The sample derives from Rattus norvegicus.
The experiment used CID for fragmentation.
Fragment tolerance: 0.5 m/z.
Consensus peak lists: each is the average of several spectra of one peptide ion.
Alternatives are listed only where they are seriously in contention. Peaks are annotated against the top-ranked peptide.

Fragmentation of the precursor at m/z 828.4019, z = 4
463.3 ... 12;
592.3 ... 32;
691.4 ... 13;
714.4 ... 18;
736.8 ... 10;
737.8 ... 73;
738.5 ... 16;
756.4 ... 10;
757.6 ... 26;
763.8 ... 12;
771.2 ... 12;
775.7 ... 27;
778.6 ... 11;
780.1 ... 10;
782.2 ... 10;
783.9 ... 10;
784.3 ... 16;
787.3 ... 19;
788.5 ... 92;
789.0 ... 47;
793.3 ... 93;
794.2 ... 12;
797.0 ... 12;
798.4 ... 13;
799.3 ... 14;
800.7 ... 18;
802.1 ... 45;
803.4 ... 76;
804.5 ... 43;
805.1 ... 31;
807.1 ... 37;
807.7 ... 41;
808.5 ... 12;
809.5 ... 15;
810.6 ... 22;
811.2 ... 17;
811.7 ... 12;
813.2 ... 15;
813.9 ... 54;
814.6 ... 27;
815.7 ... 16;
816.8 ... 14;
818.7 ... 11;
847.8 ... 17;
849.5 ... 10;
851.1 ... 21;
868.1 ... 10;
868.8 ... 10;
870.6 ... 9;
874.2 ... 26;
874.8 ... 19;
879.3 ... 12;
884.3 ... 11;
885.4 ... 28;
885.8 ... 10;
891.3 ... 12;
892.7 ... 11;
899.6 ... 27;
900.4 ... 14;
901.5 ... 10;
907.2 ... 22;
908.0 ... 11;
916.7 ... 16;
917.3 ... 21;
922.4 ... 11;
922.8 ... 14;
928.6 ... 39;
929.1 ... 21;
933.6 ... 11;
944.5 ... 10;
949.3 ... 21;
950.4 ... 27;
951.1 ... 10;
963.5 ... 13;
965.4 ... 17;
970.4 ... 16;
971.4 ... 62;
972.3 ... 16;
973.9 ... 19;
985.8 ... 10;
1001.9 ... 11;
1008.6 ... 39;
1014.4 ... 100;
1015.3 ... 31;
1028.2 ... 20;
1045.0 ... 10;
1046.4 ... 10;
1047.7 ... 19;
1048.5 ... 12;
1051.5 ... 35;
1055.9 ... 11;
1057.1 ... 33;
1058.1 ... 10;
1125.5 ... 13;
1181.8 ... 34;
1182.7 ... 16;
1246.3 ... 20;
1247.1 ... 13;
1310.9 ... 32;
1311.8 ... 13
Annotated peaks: 463.3 y4, 592.3 y5, 691.4 y6, 949.3 y8, 807.7 y14(2+), 899.6 y16(2+), 963.5 y17(2+), 1028.2 y18(2+), 737.8 y19(3+), 971.4 y25(3+), 1014.4 y26(3+), 1057.1 y27(3+), 757.6 b13(2+), 813.9 b14(2+), 849.5 b15(2+), 1181.8 b21(2+), 1246.3 b22(2+), 1310.9 b23(2+)
Likeliest peptide: AAQEEELESLREQLASVNHNIEEVEANMK [confident, 99%]
PTMs: none | Molecular formula: C137H224N40O53S | Explained intensity: 28% | Bonds covered: 14 of 28 | From protein: Coiled-coil domain-containing protein 22 (Ccdc22, P86182) | Residues whose order the peaks leave open: E5-L10, S16-I21, A26-K29